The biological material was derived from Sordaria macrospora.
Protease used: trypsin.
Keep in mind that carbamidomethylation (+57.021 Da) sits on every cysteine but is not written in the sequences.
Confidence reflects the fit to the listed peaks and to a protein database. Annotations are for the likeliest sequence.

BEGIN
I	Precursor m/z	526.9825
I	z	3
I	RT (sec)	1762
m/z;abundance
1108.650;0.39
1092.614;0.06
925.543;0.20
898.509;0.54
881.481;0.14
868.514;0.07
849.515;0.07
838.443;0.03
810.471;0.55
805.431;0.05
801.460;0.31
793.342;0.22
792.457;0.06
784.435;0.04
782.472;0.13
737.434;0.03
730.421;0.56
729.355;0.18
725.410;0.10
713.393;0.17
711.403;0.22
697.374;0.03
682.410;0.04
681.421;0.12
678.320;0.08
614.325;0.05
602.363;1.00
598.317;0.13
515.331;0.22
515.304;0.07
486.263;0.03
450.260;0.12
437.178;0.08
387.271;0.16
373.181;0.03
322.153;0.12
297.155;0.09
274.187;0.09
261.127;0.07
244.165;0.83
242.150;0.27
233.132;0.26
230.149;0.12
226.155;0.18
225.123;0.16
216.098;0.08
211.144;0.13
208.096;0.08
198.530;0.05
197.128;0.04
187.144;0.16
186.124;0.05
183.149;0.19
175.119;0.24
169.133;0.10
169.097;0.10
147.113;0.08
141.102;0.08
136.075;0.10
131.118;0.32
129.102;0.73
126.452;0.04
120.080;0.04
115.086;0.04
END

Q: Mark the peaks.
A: y1 (175.12), y2 (274.19), y3 (387.27), y4 (515.33), y5 (602.36), y6 (730.42), y7 (801.46), y8 (898.51), y10 (1108.65), b2 (242.15), b6 (681.42), b8 (849.52), y6-17 (713.39), y7-17 (784.44), y8-17 (881.48), b2-17 (225.12), int PA-28 (141.10), int PA (169.10), int PL-28 (183.15), int PL (211.14), int QS (216.10), int KP (226.16), int TK (230.15), int PAQ (297.16)

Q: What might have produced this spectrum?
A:
- LQTKPLPAQSQLVR	very strong

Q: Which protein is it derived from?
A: Nucleoporin (SMACR_06686, A0A8S8ZEC8), residues 563 to 576.